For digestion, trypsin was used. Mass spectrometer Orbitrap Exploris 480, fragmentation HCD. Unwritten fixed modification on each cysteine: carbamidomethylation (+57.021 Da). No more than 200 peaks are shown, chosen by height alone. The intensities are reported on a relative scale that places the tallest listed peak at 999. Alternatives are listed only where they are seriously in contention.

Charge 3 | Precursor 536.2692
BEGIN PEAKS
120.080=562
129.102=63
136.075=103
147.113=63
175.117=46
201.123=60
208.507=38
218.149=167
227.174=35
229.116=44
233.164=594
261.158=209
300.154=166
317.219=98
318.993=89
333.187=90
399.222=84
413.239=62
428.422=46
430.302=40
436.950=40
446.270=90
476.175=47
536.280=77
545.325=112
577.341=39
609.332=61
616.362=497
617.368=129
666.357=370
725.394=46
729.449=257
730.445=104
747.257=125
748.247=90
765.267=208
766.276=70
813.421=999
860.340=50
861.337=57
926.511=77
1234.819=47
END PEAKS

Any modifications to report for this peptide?
The answer is no.

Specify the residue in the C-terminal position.
Residue: lysine (K).

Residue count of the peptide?
The peptide has 14 residues.

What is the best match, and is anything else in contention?
#1 QYDNEDIIADLVAK - 0.99

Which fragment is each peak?
129.102 y(1)-H2O; 136.075 immonium Y; 147.113 y(1); 201.123 y(2)-NH3; 218.149 y(2); 300.154 internal-IAD; 317.219 y(3); 399.222 internal-ADLV; 413.239 internal-DIIA; 430.302 y(4); 545.325 y(5); 616.362 y(6); 617.368 y(6) 13C; 729.449 y(7); 747.257 b(6)-H2O; 748.247 b(6)-NH3; 765.267 b(6); 766.276 b(6) 13C; 860.340 b(7)-H2O; 861.337 b(7)-NH3

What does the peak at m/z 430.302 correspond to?
The signal at m/z 430.302 corresponds to y(4), namely the last 4 residues (LVAK), charge 1+.